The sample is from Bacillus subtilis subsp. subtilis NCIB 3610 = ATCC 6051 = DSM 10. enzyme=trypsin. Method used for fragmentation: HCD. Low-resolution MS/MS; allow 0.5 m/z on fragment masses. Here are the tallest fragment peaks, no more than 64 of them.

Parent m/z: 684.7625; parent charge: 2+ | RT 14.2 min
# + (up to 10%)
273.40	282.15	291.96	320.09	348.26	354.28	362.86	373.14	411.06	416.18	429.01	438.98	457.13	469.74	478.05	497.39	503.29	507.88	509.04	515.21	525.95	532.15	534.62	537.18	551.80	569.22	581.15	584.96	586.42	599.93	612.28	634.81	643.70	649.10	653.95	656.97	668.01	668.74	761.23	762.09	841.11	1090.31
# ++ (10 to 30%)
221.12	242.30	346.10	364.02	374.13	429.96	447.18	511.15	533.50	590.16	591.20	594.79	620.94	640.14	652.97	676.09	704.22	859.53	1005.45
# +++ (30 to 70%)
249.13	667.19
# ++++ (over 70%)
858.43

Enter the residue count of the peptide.
12 residues.

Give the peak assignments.
  704.22 y6
  858.43 y8 +PG
  429.96 y8++
  1005.45 y9 +M(ox)
  503.29 y9++
  249.13 b2 +M(ox)T
  364.02 b3 +D
  511.15 b4 +M(ox)
  515.21 y4-H2O
  346.10 b3-H2O
  221.12 a2
  590.16 y5 or b5-H2O
  676.09 parent-H2O++
  859.53 y8 13C

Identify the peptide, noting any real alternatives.
M(ox)TDM(ox)PGNGENDR
Probability correct: 0.99
Next best: none found